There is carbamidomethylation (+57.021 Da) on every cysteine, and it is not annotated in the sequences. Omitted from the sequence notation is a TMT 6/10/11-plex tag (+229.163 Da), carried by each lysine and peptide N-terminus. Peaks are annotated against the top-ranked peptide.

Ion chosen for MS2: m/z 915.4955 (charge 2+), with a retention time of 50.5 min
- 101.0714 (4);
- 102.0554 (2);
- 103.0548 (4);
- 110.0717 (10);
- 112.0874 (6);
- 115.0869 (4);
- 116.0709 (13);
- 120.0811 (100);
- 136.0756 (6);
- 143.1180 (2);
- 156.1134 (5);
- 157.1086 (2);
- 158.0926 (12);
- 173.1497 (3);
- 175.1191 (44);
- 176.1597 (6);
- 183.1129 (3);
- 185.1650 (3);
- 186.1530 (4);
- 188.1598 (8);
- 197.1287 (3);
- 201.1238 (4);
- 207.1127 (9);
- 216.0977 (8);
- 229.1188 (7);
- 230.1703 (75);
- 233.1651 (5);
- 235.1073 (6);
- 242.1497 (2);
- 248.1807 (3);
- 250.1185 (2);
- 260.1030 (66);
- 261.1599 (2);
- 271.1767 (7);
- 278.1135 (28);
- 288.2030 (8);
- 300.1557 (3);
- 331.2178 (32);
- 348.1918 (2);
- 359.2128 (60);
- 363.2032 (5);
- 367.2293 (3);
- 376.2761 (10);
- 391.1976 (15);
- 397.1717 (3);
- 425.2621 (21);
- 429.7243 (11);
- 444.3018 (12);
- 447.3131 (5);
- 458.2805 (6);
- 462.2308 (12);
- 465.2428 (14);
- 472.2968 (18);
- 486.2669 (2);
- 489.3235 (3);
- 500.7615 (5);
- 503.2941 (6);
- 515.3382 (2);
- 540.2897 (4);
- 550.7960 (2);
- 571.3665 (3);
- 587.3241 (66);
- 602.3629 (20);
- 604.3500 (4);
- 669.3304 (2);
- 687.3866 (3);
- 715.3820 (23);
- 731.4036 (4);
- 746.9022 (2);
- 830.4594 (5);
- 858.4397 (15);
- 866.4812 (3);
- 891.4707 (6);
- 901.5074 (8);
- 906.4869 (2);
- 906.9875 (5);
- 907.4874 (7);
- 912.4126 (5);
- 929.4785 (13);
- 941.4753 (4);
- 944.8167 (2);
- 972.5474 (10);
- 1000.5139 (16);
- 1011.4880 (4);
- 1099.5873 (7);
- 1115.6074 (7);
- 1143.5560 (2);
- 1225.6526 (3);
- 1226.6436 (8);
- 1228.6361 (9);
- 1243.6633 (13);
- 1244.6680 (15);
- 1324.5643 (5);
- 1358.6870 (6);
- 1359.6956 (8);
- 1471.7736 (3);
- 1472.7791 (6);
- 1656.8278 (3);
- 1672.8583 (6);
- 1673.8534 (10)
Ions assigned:
y1+ +R: 175.1191
y2+ +L: 288.2030
y4+ +SQ: 503.2941
y5+ +V: 602.3629
y6+ +E: 731.4036
y8+ +AV: 901.5074
y9+ +A: 972.5474
y10+ +E(+14.02): 1115.6074
y11+ +Q: 1243.6633
y12+ +D: 1358.6870
y13+ +I: 1471.7736
b1+ +E: 359.2128
b2+ +I: 472.2968
b3+ +D: 587.3241
b4+ +Q: 715.3820
b5+ +E(+14.02): 858.4397
b6+ +A: 929.4785
b7+ +A: 1000.5139
b8+ +V: 1099.5873
b9+ +E: 1228.6361
y1-H2O+: 157.1086
y1-NH3+: 158.0926
y2-NH3+: 271.1767
y4-NH3+: 486.2669
y11-H2O+: 1225.6526
y11-NH3+: 1226.6436
a1+: 331.2178
a2+: 444.3018
a4+: 687.3866
p-H2O++: 906.4869
p-NH3++: 906.9875
int(ID-CO): 201.1238
int(SQ): 216.0977
int(ID): 229.1188
int(QL): 242.1497
int(AVE): 300.1557
imm. Q: 101.0714
imm. E: 102.0554
imm. R-NH3: 112.0874
whole tag: 230.1703
p-NH3++ 13C: 907.4874
y11+ 13C: 1244.6680
y12+ 13C: 1359.6956
y13+ 13C: 1472.7791
Leading candidate: EIDQE(+14.02)AAVEVSQLR
How sure: 0.90
Runners-up: nothing close
Modified residues: methylation on E5 | Calculated mass: 1828.9733 Da | Precursor mass error: +1.7 ppm | Share of listed intensity explained: 55% | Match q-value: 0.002 | Protein's organism: Mus musculus | Observed mass: 1828.976 Da | Order taken from the database: S11-Q12

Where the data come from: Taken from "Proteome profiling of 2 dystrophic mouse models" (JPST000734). Biological source: Mus musculus. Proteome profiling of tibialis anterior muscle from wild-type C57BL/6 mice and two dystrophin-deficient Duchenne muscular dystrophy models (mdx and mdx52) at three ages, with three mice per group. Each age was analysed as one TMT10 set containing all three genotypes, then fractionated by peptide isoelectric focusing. Sample conditions: strain: C57BL/6 background; material: tibialis anterior muscle; health: mixed: healthy and Duchenne muscular dystrophy models; time: 16 weeks of age; multiplexed genotypes: wild type, mdx, mdx52 (3 mice each); fraction: IEF fraction 20. Cleaved with trypsin. Mass spectrometer: Q Exactive. Fragmentation method: HCD.